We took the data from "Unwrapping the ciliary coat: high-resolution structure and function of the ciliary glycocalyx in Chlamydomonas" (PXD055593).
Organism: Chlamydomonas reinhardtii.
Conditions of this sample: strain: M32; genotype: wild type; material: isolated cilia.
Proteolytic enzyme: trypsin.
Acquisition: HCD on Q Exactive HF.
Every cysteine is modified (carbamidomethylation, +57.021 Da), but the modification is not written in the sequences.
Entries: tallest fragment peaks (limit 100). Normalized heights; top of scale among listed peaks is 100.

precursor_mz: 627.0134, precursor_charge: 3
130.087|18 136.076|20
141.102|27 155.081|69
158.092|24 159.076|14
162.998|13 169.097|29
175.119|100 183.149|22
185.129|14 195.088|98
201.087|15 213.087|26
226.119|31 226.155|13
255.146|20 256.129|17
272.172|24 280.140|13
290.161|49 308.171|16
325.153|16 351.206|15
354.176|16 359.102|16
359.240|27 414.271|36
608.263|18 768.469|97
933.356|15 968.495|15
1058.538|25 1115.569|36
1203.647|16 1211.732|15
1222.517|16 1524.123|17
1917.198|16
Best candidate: PGAGAADAGPAFKPASLKPR 90%
Chemical formula: C84H135N25O24
Theoretical neutral mass: 1878.0112 Da
Precursor error: +3.8 ppm
Intensity explained: 38%
Bonds covered: 7 of 19
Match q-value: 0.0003
From protein: Cilia-and flagella-associated protein 96 (CHLRE_03g146127v5, A8J2Y0)
Species: Chlamydomonas reinhardtii
Precursor neutral mass: 1878.018 Da
Order not shown by the fragments: P1-G2, G4-A5, A6-G9, P10-K13, P14-K18
Peak labels:
mz,ion
175.119,y1+
768.469,y7+
155.081,b2+
226.119,b3+
272.172,y2+
158.092,y1-NH3+
255.146,y2-NH3+
256.129,int(PAS)
354.176,b5+
1211.732,y11+